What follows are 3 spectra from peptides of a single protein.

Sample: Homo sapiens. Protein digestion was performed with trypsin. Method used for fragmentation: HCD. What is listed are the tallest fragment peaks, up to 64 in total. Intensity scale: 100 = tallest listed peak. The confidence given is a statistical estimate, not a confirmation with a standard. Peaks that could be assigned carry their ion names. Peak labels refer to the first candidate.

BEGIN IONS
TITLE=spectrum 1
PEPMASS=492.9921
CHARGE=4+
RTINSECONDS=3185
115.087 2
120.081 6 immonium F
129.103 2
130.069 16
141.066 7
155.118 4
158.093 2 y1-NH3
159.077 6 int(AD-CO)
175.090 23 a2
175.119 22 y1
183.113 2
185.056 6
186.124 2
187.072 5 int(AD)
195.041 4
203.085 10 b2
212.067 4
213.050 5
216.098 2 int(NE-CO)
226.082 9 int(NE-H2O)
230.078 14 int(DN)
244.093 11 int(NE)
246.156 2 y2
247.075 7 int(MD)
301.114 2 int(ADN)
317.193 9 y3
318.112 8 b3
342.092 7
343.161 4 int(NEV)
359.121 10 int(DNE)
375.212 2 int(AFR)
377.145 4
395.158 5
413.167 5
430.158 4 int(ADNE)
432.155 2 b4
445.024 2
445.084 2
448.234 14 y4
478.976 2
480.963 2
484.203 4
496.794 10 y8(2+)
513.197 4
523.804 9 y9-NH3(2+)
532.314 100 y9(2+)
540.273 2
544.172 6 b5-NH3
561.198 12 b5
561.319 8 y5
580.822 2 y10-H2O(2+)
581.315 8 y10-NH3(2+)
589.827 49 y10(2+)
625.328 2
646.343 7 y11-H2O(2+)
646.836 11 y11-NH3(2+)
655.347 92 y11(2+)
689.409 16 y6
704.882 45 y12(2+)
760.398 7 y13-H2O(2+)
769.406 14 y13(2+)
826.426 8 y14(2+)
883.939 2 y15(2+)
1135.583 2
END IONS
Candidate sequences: {"MADNEVMDAFRKIMAAR": "high, 99%"}

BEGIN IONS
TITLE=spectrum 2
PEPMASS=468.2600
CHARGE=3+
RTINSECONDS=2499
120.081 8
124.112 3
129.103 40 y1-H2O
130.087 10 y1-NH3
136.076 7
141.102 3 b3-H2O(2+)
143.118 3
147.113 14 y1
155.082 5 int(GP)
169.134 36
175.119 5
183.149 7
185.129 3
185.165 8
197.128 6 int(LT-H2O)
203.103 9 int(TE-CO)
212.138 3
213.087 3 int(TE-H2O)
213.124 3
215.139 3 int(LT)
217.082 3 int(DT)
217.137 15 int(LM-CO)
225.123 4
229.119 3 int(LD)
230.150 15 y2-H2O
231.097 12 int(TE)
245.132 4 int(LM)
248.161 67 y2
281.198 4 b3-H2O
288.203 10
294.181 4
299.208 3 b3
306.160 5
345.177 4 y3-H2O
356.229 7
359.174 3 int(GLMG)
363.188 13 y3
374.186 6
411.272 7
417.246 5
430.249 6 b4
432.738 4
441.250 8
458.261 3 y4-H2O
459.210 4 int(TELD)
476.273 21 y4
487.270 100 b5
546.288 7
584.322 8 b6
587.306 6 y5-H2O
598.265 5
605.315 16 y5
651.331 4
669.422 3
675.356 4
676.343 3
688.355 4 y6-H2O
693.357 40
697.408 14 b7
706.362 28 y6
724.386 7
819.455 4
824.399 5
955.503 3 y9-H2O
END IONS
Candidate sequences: {"KGLMGPLTELDTK": "high, 99%"}

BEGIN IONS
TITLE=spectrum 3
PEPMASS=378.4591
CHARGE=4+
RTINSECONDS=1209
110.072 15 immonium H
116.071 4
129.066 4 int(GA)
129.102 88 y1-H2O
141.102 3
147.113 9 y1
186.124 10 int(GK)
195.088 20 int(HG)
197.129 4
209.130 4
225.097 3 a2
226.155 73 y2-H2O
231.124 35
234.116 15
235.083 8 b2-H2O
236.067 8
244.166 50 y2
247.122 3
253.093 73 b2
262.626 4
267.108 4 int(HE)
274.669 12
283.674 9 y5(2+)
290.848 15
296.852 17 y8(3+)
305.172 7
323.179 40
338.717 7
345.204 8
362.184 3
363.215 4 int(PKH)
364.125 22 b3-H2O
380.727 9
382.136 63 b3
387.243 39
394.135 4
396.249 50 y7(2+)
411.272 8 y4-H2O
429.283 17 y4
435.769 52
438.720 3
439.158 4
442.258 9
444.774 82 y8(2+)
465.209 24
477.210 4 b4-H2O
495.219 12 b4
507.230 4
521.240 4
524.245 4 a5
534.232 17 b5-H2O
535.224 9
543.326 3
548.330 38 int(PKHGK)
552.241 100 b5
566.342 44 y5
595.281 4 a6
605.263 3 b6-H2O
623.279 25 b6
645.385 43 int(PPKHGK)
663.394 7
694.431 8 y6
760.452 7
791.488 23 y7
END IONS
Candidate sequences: {"DHELGAPPKHGKPK": "high, 99%"}

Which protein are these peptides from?
Transcriptional adapter 3 (TADA3, O75528).

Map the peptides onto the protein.
DHELGAPPKHGKPK (89-102), KGLMGPLTELDTK (223-235), MADNEVMDAFRKIMAAR (386-402).

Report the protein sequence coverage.
44 of its 432 residues (10%).